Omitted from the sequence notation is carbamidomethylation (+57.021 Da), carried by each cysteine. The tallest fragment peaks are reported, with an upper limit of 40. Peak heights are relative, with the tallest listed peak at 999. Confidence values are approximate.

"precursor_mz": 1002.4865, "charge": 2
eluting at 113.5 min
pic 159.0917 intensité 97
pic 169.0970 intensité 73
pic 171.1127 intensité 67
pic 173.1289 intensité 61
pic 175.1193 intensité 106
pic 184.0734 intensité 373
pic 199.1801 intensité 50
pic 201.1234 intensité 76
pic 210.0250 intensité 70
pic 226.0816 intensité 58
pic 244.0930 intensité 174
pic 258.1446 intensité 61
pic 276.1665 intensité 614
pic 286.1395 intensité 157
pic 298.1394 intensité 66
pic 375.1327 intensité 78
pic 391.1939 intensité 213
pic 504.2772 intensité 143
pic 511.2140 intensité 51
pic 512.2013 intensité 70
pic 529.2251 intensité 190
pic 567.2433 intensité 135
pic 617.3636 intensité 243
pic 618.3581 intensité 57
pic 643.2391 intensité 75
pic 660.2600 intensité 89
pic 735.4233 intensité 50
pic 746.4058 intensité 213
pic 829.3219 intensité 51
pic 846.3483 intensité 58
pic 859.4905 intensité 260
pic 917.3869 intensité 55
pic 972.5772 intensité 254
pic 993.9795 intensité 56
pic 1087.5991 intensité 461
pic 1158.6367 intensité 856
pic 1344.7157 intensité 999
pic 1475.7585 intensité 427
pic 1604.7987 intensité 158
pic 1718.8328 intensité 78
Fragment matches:
- immonium W, 159.0917
- GL internal, 171.1127
- y1+, 175.1193
- NE-H2O internal, 226.0816
- NE internal, 244.0930
- a3+, 258.1446
- y2+, 276.1665
- b3+, 286.1395
- NEM internal, 375.1327
- y3+, 391.1939
- y4+, 504.2772
- b5-H2O+, 511.2140
- b5-NH3+, 512.2013
- b5+, 529.2251
- y5+, 617.3636
- b6-NH3+, 643.2391
- b6+, 660.2600
- y6+, 746.4058
- b7-NH3+, 829.3219
- b7+, 846.3483
- y7+, 859.4905
- b8+, 917.3869
- y8+, 972.5772
- prec-NH3++, 993.9795
- y9+, 1087.5991
- y10+, 1158.6367
- y11+, 1344.7157
- y12+, 1475.7585
- y13+, 1604.7987
- y14+, 1718.8328
Candidates:
1. DGLNEMWADLLELIDTR 99%
Mods: none | Molecular formula: C87H138N22O30S | Theoretical neutral mass: 2002.9670 Da | Mass error: -4.3 ppm | Matched intensity: 86% | Cleavages seen: 14 of 16 | Protein match: Spectrin beta chain, erythrocytic (SPTB, P11277) | Observed mass: 2002.958 Da | Stretches of unproven order: D1-L3

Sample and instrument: This one is from Homo sapiens. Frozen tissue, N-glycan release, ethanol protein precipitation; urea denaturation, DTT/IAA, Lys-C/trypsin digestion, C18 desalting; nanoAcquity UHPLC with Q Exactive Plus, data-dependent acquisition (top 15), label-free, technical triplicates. Recorded for this sample: material: lung tissue; clinical group: adjacent non-malignant lung tissue; method: nanoLC-MS/MS, Q Exactive Plus, data-dependent, label-free. The digestion used trypsin. The fragmentation method was HCD.